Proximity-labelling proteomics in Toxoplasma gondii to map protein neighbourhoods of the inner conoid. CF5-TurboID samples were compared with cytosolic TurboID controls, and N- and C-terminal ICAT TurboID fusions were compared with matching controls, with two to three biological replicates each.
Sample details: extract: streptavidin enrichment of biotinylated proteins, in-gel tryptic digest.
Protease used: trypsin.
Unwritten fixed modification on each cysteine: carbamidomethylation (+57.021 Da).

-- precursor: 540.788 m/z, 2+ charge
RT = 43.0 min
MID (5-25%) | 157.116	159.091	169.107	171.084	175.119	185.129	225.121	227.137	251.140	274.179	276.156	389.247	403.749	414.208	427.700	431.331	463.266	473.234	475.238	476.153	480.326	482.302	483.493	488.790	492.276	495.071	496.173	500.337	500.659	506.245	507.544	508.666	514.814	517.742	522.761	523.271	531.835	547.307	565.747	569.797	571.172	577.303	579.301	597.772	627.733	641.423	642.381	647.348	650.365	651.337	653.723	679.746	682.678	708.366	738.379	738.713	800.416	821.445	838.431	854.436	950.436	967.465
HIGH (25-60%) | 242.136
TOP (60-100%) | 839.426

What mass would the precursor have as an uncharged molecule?
1079.561 Da. Working: subtract the proton mass 1.00728 from the m/z, then multiply by 2.

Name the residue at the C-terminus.
It is arginine (R).

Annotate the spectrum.
| m/z | ion |
|---|---|
| 175.119 | y(1) |
| 389.247 | y(3) |
| 651.337 | y(5) |
| 738.379 | y(6) |
| 839.426 | y(7) |
| 967.465 | y(8) |
| 577.303 | b(5) |
| 475.238 | y(8)-H2O²⁺ |
| 225.121 | b(2)-NH3 |

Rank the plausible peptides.
  LQTSFDLTR (prob. 0.99)

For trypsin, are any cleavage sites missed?
No.